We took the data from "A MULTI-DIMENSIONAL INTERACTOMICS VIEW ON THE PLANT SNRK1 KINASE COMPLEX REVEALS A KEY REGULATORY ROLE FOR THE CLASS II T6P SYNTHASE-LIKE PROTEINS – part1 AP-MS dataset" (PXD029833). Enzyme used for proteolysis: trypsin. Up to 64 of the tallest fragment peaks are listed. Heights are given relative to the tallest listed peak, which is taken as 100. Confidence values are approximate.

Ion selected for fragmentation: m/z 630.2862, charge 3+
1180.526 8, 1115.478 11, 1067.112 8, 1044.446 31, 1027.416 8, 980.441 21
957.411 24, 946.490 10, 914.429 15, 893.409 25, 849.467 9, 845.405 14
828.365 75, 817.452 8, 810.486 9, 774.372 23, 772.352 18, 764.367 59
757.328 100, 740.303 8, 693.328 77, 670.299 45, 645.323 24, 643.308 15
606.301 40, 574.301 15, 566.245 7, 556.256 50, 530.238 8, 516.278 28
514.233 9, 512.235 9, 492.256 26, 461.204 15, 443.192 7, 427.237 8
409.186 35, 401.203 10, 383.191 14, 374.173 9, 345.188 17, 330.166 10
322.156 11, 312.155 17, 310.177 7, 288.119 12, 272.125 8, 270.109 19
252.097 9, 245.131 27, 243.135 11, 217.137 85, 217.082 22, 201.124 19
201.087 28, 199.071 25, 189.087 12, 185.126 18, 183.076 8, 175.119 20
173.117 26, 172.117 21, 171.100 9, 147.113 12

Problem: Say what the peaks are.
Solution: 175.119 -> y1+; 322.156 -> y2+; 409.186 -> y3+; 556.256 -> y4+; 670.299 -> y5+; 757.328 -> y6+; 828.365 -> y7+; 957.411 -> y8+; 1044.446 -> y9+; 1115.478 -> y10+; 245.131 -> b2+; 374.173 -> b3+; 461.204 -> b4+; 645.323 -> b6+; 774.372 -> b7+; 845.405 -> b8+; 345.188 -> y3-CH4SO+; 492.256 -> y4-CH4SO+; 606.301 -> y5-CH4SO+; 693.328 -> y6-CH4SO+; 740.303 -> y6-NH3+; 764.367 -> y7-CH4SO+; 893.409 -> y8-CH4SO+; 980.441 -> y9-CH4SO+; 1027.416 -> y9-NH3+; 1180.526 -> y11-CH4SO+; 443.192 -> b4-H2O+; 914.429 -> b9-H2O+; 217.137 -> a2+; 183.076 -> int. AE-H2O; 189.087 -> int. ES-CO; 199.071 -> int. ES-H2O; 201.087 -> int. AE; 201.124 -> int. SL; 217.082 -> int. ES; 243.135 -> int. LE; 270.109 -> int. EAS-H2O; 272.125 -> int. AEA; 288.119 -> int. EAS; 312.155 -> int. LES-H2O; 330.166 -> int. LES; 401.203 -> int. ESLA

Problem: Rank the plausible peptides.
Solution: {"MLESLAEASEASNFSM(ox)R": 0.99}